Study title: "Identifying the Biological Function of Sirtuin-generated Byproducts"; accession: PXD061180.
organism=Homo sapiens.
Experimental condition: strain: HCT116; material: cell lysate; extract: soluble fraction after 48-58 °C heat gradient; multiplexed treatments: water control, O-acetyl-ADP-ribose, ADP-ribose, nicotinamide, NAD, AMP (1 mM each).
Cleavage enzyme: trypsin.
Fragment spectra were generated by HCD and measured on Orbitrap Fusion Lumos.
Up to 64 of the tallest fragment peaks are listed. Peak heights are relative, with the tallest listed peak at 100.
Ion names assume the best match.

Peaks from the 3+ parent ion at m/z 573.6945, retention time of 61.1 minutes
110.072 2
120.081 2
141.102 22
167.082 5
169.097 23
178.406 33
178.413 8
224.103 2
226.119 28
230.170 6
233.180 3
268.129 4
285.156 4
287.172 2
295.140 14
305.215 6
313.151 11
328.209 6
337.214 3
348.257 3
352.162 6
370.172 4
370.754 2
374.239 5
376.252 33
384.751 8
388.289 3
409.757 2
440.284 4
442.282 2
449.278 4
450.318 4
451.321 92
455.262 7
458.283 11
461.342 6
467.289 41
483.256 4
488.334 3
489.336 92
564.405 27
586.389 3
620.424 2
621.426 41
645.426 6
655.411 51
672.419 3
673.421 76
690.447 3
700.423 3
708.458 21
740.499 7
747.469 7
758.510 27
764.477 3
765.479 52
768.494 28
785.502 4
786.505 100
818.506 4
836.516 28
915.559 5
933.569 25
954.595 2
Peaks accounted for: {"451.32": "y1+", "564.41": "y2+", "621.43": "y3+", "708.46": "y4+", "765.48": "y5+", "836.52": "y6+", "933.57": "y7+", "467.29": "y7++", "672.42": "y11++", "376.25": "b1+", "489.34": "b2+", "586.39": "b3+", "673.42": "b4+", "786.51": "b5+", "954.60": "b7+", "690.45": "y4-H2O+", "747.47": "y5-H2O+", "374.24": "y5-H2O++", "818.51": "y6-H2O+", "409.76": "y6-H2O++", "915.56": "y7-H2O+", "458.28": "y7-H2O++", "655.41": "b4-H2O+", "768.49": "b5-H2O+", "348.26": "a1+", "461.34": "a2+", "645.43": "a4+", "758.51": "a5+", "141.10": "internal-PA-CO", "169.10": "internal-PA", "226.12": "internal-PAG", "313.15": "internal-PAGS", "370.17": "internal-PAGSG", "483.26": "internal-PAGSGL", "305.22": "intact tag"}
First choice: [TMTpro]-ALPSLPAGSGLK[TMTpro], probability 99%
Modified residues: a TMTpro tag on the N-terminus and a TMTpro tag on K12 | Theoretical neutral mass: 1718.0588 Da | Error: +1.7 ppm | Explained intensity: 85% | Bonds covered: 11 of 11 | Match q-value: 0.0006 | From protein: Craniofacial development protein 1 (CFDP1, Q9UEE9) | Residues: 208-219 | Protein's organism: Homo sapiens | Measured neutral mass: 1718.062 Da | Order not shown by the fragments: none